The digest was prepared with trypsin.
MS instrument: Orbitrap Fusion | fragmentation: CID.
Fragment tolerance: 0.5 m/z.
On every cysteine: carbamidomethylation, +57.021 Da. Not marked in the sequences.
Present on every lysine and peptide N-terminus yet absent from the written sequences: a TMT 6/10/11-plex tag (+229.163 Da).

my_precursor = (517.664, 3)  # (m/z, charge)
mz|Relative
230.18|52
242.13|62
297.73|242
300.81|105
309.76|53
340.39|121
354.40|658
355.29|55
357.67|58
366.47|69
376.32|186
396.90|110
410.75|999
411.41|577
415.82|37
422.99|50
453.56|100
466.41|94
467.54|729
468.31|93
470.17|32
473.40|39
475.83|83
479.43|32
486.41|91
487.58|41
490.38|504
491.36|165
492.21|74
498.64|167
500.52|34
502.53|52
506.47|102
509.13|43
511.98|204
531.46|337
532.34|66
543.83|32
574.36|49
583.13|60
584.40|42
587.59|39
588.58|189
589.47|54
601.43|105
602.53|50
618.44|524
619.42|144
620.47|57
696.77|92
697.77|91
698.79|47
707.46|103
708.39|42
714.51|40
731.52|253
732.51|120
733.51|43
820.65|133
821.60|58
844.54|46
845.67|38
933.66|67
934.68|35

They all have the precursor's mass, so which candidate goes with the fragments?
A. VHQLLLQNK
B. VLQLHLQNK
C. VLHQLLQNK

A
Matched b and y ion counts: 20 for A, 13 for B and 17 for C.

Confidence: firm, 99%
Fragment assignments:
  297.73 b3++
  309.76 y3++
  354.40 b4++
  366.47 y4++
  376.32 y1
  410.75 b5++
  422.99 y5++
  466.41 b2
  467.54 b6++
  479.43 y6++
  490.38 y2
  491.36 y2 isotope
  511.98 precursor-H2O+++
  531.46 b7++
  588.58 b8++
  601.43 y3-NH3
  602.53 y3-NH3 isotope
  618.44 y3
  619.42 y3 isotope
  707.46 b4
  708.39 b4 isotope
  714.51 y4-NH3
  731.52 y4
  732.51 y4 isotope
  820.65 b5
  821.60 b5 isotope
  844.54 y5
  933.66 b6
  934.68 b6 isotope